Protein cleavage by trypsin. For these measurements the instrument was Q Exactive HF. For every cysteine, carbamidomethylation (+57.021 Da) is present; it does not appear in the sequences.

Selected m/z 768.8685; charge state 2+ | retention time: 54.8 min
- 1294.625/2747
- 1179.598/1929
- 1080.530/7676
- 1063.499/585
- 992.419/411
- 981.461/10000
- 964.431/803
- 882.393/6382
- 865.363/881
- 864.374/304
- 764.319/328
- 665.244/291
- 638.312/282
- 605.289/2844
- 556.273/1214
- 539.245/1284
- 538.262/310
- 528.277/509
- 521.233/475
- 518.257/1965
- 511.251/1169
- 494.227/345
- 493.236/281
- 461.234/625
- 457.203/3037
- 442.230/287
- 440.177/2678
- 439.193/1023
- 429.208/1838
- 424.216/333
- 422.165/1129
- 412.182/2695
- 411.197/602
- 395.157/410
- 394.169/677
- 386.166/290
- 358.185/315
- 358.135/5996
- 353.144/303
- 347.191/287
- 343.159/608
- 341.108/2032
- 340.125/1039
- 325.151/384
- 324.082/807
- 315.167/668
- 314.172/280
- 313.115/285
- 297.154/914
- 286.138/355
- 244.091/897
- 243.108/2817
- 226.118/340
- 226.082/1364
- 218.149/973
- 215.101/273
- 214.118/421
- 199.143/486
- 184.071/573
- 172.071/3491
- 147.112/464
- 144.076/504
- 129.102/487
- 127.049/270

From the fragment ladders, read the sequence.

Given a precursor m/z of 768.8685 and a charge of 2+, the neutral mass equals 1535.722 Da.

The y series goes from the C-terminus, and its starting value is water plus a proton (19.018):
y1 147.112: +128.094 = K
y2 218.149: +71.037 = A
y3 347.191: +129.042 = E
y4 461.234: +114.043 = N
y5 518.257: +57.023 = G
y6 605.289: +87.032 = S
y8 882.393: +277.104 = a gap that fits N + Y (order open)
y9 981.461: +99.068 = V
y10 1080.530: +99.069 = V
y11 1179.598: +99.068 = V
y12 1294.625: +115.027 = D
Intact peptide (MH+) less the final y ion: 242.10 = a gap that fits N + Q (order open)

b ladder from the N-terminus, baseline proton = 1.007:
b2 172.071: +171.064 = a gap that fits G + N (order open)
b3 243.108: +71.037 = A
b4 358.135: +115.027 = D
b5 457.203: +99.068 = V
b6 556.273: +99.070 = V

Partial sequence: [171.064]ADVVV[277.104]SGNEAK.

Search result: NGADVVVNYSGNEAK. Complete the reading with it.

Gap 171.064 -> NG (171.064)
Gap 277.104 -> NY (277.106)
The whole peptide comes to 1535.722 Da, against 1535.722 measured.

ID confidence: very high
Peaks accounted for: 129.10 [y1-H2O] | 144.08 [a2] | 147.11 [y1] | 172.07 [b2] | 199.14 [internal-VV] | 214.12 [internal-VN] | 215.10 [internal-DV] | 218.15 [y2] | 226.08 [b3-NH3] | 243.11 [b3] | 244.09 [internal-NE] | 286.14 [internal-ADV] | 314.17 [internal-DVV] | 340.13 [b4-H2O] | 341.11 [b4-NH3] | 343.16 [internal-GADV] | 347.19 [y3] | 358.14 [b4] | 422.17 [internal-NYSG] | 429.21 [a5] | 439.19 [b5-H2O] | 440.18 [b5-NH3] | 457.20 [b5] | 461.23 [y4] | 518.26 [y5] | 528.28 [a6] | 538.26 [b6-H2O] | 539.25 [b6-NH3] | 556.27 [b6] | 605.29 [y6] | 638.31 [b7-NH3] | 865.36 [y8-NH3] | 882.39 [y8] | 964.43 [y9-NH3] | 981.46 [y9] | 1063.50 [y10-NH3] | 1080.53 [y10] | 1179.60 [y11] | 1294.63 [y12]